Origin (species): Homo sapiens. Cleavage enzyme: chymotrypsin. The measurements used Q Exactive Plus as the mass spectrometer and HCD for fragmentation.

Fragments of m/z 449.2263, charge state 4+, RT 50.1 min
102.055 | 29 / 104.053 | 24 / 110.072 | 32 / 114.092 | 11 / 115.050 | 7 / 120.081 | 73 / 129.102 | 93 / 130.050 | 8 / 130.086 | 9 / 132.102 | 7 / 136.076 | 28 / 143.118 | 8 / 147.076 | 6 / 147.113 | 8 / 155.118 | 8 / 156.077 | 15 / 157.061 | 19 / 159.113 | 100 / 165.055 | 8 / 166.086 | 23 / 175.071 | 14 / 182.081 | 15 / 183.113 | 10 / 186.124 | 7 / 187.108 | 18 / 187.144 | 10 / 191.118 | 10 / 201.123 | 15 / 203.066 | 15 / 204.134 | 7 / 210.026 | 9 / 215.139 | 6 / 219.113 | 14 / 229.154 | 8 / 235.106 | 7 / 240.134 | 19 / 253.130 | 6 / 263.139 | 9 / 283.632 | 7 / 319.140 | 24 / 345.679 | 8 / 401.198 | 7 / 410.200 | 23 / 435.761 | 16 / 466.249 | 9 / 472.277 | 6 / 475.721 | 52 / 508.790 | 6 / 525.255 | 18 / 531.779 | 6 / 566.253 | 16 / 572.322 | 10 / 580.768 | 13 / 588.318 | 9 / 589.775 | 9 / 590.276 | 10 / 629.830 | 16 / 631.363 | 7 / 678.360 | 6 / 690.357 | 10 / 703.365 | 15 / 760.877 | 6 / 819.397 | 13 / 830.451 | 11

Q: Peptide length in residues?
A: The peptide is 16 residues long.

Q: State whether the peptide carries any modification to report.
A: Nope.

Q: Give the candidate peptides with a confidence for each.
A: SVSDFDNAKGLNVKHY - 99%

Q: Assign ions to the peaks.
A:
m/z 110.072: imm H
m/z 120.081: imm F
m/z 136.076: imm Y
m/z 159.113: a2
m/z 182.081: y1
m/z 187.108: b2
m/z 319.140: y2
m/z 572.322: y10 2+
m/z 629.830: y11 2+
m/z 703.365: y12 2+
m/z 760.877: y13 2+
m/z 830.451: y7